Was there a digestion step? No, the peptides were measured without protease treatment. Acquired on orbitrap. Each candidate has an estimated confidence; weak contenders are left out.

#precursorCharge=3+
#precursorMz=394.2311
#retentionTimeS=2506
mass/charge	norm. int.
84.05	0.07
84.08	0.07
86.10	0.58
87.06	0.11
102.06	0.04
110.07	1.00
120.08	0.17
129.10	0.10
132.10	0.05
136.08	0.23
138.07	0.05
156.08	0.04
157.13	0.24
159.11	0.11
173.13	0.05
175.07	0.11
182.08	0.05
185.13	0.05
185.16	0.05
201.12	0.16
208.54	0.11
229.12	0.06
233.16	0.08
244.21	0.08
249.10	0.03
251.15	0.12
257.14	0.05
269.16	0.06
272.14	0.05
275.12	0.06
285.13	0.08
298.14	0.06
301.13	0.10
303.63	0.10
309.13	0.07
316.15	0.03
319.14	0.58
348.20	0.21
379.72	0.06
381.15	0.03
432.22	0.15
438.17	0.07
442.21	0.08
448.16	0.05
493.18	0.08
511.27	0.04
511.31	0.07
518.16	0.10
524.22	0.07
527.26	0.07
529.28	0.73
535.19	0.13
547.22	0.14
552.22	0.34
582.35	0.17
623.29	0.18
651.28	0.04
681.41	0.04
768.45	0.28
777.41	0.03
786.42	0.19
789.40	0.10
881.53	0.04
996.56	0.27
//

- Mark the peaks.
  84.08,Imm-K-NH3
86.10,Imm-L/I
110.07,Imm-H
129.10,y1-H2O
157.13,a2
185.13,b2
298.14,internal-DLS-H2O
316.15,internal-DLS
511.31,y4
582.35,y5
681.41,y6
768.45,y7
881.53,y8
996.56,y9

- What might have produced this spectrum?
  ALDLSVAAHRK [99%]